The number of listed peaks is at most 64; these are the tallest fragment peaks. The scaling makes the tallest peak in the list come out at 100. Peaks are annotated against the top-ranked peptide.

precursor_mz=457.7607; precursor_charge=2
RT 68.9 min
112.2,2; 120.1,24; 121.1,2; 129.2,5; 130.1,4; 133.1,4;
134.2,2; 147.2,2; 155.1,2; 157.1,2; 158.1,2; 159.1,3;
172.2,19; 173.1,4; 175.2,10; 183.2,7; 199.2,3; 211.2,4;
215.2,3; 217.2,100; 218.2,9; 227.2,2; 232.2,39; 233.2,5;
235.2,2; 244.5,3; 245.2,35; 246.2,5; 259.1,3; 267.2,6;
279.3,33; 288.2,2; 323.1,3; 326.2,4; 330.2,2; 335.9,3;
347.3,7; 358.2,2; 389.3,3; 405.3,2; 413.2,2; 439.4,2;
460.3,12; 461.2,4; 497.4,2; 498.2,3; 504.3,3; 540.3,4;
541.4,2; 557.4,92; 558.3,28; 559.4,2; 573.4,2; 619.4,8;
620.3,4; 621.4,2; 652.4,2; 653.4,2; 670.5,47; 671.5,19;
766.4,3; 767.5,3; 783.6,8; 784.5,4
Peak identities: 157.1 y1-H2O | 175.2 y1 | 215.2 y2-NH3 | 217.2 a2 | 227.2 b2-H2O | 232.2 y2 | 245.2 b2 | 279.3 y5^2 | 347.3 y3 | 358.2 b3 | 460.3 y4 | 461.2 y4+i | 557.4 y5 | 558.3 y5+i | 652.4 y6-H2O | 653.4 y6-NH3 | 670.5 y6 | 671.5 y6+i | 783.6 y7 | 784.5 y7+i
Hits:
1. MILPLDGR (very high)
Molecular formula: C40H71N11O11S
Precursor error: +1.4 ppm
Backbone bonds with an ion: 7 of 7
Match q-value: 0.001
Observed mass: 913.507 Da
Peptide ends: one end was not made by the enzyme

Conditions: The protease used was trypsin. Fragment spectra were generated by HCD and measured on Orbitrap Fusion. Expect fragment mass errors of up to 0.5 m/z.